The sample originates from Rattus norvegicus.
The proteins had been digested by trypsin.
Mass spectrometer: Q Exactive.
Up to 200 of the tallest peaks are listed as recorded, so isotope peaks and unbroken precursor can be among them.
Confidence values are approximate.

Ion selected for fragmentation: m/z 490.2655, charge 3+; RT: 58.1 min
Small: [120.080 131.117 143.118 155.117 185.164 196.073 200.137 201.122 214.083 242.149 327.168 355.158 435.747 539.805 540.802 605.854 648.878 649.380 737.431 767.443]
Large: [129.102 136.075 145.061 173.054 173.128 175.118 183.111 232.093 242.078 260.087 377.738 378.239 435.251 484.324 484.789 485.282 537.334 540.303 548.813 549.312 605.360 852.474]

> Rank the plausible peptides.
DGSLQVDGGRPVLR
Certainty: 0.99

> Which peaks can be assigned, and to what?
145.061 [a_2], 173.054 [b_2], 173.128 [int SL-28], 175.118 [y_1], 183.111 [int SL-18], 201.122 [int SL], 232.093 [a_3], 242.078 [b_3-18], 242.149 [int LQ], 260.087 [b_3], 355.158 [b_4-18], 377.738 [y_7^2+], 378.239 [y_7^2+ M+1], 435.251 [y_8^2+], 484.324 [y_4], 484.789 [y_9^2+], 539.805 [y_10-18^2+], 540.303 [y_10-17^2+], 540.802 [y_10-17^2+ M+1], 548.813 [y_10^2+], 549.312 [y_10^2+ M+1], 605.360 [y_11^2+], 648.878 [y_12^2+], 649.380 [y_12^2+ M+1], 737.431 [y_7-17], 852.474 [y_8-17]

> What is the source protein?
Heparan sulfate proteoglycan 2 (Hspg2, F1LTJ5), residues 4042 to 4055 (not unique: other genes encoding it, 1).

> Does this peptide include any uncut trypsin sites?
Missed cleavages: none.